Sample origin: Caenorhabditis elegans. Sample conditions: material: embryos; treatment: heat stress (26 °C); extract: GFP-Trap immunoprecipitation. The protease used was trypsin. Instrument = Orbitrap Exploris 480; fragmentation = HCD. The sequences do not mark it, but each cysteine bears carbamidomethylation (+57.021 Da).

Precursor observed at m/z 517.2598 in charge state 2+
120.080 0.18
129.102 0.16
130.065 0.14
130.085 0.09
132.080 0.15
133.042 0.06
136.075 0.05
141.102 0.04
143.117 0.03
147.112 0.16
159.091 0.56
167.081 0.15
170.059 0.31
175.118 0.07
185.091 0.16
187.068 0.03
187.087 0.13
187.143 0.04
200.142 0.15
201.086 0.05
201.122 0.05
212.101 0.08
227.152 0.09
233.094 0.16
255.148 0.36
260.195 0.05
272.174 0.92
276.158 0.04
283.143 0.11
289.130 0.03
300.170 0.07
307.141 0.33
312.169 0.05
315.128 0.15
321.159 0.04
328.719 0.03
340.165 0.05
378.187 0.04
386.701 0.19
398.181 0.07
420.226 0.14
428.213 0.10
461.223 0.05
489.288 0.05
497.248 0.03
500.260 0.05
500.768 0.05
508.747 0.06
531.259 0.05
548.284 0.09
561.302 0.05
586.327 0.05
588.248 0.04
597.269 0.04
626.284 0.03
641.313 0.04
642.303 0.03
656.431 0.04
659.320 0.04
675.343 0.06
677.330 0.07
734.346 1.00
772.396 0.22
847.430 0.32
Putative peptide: WIGEQLCK
Confidence: firm, 99%
Formula: C46H72N12O13S | Calculated monoisotopic mass: 1032.5063 Da | Precursor error: -1.2 ppm | Intensity explained: 53% | Protein match: Nuclear pore complex protein 15 (npp-15, P34343) | Position in protein: 1071-1078 | Protein's organism: Caenorhabditis elegans | Residues the ladder does not order: none
Identified fragments: 129.10 -> y1-H2O, 130.09 -> y1-NH3, 133.04 -> immonium C(cam), 147.11 -> y1, 159.09 -> immonium W, 272.17 -> a2, 289.13 -> y2-H2O, 300.17 -> b2, 307.14 -> y2, 315.13 -> internal GEQ, 420.23 -> y3, 428.21 -> internal IGEQ, 508.75 -> precursor-NH3^2+, 531.26 -> y4-NH3, 548.28 -> y4, 597.27 -> b5-NH3, 659.32 -> y5-H2O, 677.33 -> y5, 734.35 -> y6, 847.43 -> y7